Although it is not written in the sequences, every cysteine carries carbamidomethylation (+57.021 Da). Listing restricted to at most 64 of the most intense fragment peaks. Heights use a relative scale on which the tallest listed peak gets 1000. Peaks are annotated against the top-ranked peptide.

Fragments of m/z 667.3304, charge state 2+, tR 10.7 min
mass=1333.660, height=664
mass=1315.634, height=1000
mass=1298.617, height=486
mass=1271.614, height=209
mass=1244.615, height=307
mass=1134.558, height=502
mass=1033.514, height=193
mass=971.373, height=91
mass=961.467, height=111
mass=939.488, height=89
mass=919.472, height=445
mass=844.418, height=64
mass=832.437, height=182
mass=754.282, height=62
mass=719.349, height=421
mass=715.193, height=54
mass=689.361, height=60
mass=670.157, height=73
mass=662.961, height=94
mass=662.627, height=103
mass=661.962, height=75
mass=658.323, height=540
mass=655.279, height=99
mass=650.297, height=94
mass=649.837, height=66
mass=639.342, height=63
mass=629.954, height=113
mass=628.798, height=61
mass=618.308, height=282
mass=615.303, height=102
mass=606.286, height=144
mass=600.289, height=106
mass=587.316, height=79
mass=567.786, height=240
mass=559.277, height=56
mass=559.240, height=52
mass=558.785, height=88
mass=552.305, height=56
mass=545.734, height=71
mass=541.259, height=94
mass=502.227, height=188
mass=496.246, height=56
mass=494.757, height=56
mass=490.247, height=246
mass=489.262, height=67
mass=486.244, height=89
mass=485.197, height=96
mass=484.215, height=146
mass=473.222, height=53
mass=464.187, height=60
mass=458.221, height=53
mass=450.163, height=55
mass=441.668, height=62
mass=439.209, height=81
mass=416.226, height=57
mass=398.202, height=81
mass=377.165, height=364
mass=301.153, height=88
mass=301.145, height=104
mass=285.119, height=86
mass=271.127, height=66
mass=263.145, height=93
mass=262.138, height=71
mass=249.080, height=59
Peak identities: 262.14 y2, 377.17 y3, 490.25 y4, 618.31 y5, 719.35 y6, 832.44 y7, 919.47 y8, 1033.51 y9, 1134.56 y10, 567.79 y10^2+, 301.15 b3, 502.23 b5, 615.30 b6, 844.42 b8, 473.22 y4-17, 600.29 y5-18, 558.79 y10-18^2+, 559.28 y10-17^2+, 1244.62 y11-18, 484.22 b5-18, 485.20 b5-17, 939.49 b9-18, 587.32 a6, 658.32 prec-18^2+, 1333.66 prec, 458.22 internal TQID
Leading candidate: AQTNSLTQIDDK
Estimated probability: 99%
Elemental formula: C54H92N16O23
Precursor error: -4.4 ppm
Explained intensity: 56%
Cleavages seen: 9 of 11
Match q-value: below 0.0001
Protein: Protein transport protein SEC20 (SEC20, P28791)
Location: 236-247
Taxon: Saccharomyces cerevisiae
Order not fixed by the main ion series: A1-Q2, D11-K12

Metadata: The sample was taken from Saccharomyces cerevisiae. Vacuoles were isolated from wild-type and vps35 deletion Saccharomyces cerevisiae grown to stationary phase and analysed by label-free proteomics. The aim was to identify retromer cargoes that accumulate in vacuoles when the retromer subunit Vps35 is missing. Sample details: strain: BY4741; material: isolated vacuoles; genotype: vps35 deletion; time: stationary phase. The sample was digested using trypsin. Acquisition was done on timsTOF Pro.